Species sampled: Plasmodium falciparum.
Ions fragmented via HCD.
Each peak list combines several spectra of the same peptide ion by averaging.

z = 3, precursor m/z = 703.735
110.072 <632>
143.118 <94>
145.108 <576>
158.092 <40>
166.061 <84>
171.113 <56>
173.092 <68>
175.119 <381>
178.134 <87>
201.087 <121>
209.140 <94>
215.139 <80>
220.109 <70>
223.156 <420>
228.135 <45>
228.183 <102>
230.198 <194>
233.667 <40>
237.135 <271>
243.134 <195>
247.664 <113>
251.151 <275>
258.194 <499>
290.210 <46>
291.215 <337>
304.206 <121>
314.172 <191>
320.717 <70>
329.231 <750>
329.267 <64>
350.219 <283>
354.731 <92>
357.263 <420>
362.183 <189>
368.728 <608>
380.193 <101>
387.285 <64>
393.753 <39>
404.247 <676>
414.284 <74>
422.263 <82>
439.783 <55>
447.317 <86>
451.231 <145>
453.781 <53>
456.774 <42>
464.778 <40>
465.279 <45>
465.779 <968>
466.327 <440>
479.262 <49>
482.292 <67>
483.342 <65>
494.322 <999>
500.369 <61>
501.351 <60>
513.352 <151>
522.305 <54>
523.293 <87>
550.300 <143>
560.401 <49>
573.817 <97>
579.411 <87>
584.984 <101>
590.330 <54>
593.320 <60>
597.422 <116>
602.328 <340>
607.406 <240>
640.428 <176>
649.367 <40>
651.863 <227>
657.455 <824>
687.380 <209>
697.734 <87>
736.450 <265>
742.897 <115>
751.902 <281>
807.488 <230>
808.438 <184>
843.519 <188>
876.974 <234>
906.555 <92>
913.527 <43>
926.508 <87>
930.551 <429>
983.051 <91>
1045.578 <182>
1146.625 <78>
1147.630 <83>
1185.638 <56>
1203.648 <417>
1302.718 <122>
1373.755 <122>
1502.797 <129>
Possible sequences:
- (itraq4)-LVHIEAVGTDSGEPLK(itraq4)R [0.99]
Theoretical neutral mass: 2108.1833 Da
Explained intensity: 90%
Bond coverage: 16 of 16
Order not fixed by the main ion series: none
Ion assignments: 494.322 (b3) | 465.779 (y7 2+) | 657.455 (y4) | 329.231 (y4 2+) | 404.247 (b6 2+) | 110.072 (Imm-H) | 368.728 (b5 2+) | 145.108 (intact tag) | 258.194 (b1) | 466.327 (a3) | 930.551 (y7) | 357.263 (b2) | 223.156 (internal HI-CO) | 1203.648 (y10) | 175.119 (y1) | 602.328 (y10 2+) | 350.219 (internal VHI) | 751.902 (y13 2+) | 251.151 (internal HI) | 237.135 (internal VH) | 736.450 (b5) | 607.406 (b4) | 876.974 (y15 2+) | 807.488 (b6) | 651.863 (y11 2+) | 687.380 (y12 2+) | 243.134 (internal IE) | 230.198 (a1) | 314.172 (internal IEA) | 362.183 (internal HIE-H2O) | 843.519 (y6) | 808.438 (y14 2+) | 1045.578 (y8) | 640.428 (y4-NH3) | 451.231 (internal HIEA) | 1502.797 (y13) | 1302.718 (y11) | 1373.755 (y12) | 304.206 (b4 2+) | 201.087 (internal EA) | 742.897 (y13-H2O 2+) | 247.664 (b3 2+) | 584.984 (y15 3+) | 380.193 (internal HIE) | 573.817 (y9 2+) | 143.118 (internal AV-CO) | 209.140 (internal VH-CO) | 906.555 (b7) | 697.734 (precursor-H2O 3+) | 523.293 (y8 2+) | 579.411 (a4) | 926.508 (y16 2+) | 447.317 (y2) | 1147.630 (y9 iso1) | 422.263 (y6 2+) | 215.139 (internal IE-CO) | 1146.625 (y9) | 320.717 (y4-NH3 2+) | 173.092 (internal EA-CO) | 482.292 (b8 2+) | 483.342 (internal PLK(itraq4)) | 329.267 (a2) | 593.320 (y10-H2O 2+) | 171.113 (internal AV) | 1185.638 (y10-H2O) | 590.330 (b10 2+) | 453.781 (b7 2+) | 479.262 (internal VHIE) | 560.401 (y3) | 228.135 (internal AVG) | 913.527 (y7-NH3) | 456.774 (y7-H2O 2+) | 158.092 (y1-NH3) | 393.753 (y5 2+)